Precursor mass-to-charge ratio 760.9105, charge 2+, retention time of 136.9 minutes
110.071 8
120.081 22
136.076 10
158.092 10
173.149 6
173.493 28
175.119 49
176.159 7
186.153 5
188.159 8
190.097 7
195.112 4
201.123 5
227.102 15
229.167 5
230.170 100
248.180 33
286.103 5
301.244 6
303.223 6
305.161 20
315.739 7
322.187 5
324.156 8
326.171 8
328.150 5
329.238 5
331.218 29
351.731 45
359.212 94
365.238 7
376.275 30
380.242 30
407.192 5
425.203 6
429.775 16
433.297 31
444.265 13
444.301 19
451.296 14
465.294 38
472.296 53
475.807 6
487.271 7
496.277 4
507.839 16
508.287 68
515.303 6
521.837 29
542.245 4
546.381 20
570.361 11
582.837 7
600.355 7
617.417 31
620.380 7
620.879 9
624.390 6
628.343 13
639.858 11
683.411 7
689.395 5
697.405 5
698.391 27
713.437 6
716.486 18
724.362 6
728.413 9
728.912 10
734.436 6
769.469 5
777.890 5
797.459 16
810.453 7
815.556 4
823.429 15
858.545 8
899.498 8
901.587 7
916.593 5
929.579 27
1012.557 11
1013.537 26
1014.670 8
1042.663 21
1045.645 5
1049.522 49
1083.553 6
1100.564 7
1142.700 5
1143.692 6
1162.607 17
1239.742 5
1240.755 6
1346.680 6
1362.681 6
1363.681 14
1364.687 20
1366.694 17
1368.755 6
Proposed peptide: (+229.16)-ELPEVTDSVFR, probability 0.99
PTMs: a TMT 6/10/11-plex tag on the N-terminus; Elemental formula: C65[13C]4H110N15[15N]O22; Precursor mass error: -1.4 ppm; Explained intensity: 42%; Cleavages seen: 8 of 10; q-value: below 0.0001; From protein: Monoglyceride lipase (MGLL, A0A4X1TW10); Residues: 427-437; Taxon: Sus scrofa; Order not shown by the fragments: P3-E4, T6-D7
Annotation: {"120.08": "immonium F", "158.09": "y1-NH3", "175.12": "y1", "230.17": "tag ion", "305.16": "y2-NH3", "322.19": "y2", "326.17": "int. PEV", "331.22": "a1", "359.21": "b1", "444.30": "a2", "472.30": "b2", "508.29": "y4", "542.25": "int. PEVTD", "698.39": "b4", "724.36": "y6", "769.47": "a5", "797.46": "b5", "823.43": "y7", "1013.54": "b7", "1049.52": "y9", "1100.56": "b8", "1162.61": "y10"}
Looks chimeric with: (+229.16)-GK(+229.16)DVALPPETVVALGK(+229.16) (3+), giving y1 376.28, y2 433.30, y3 546.38, y4 617.42, y5 716.49, y6 815.56, b4 858.55, b5 929.58, b6 1042.66, y8 1045.65, y9 1142.70, y10 1239.74

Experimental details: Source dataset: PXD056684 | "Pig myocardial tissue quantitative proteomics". The sample was obtained from Sus scrofa domesticus. Myocardial proteins were digested with trypsin on 30K filters and labelled with TMT10plex. Peptides were separated on a 50 cm C18 nano-column with a 300 min gradient and analysed on an Orbitrap Fusion by DDA with HCD fragmentation. The sample: strain: Large White; material: myocardial tissue. Proteins were digested with trypsin. MS2 spectra: HCD, acquired on Orbitrap Fusion.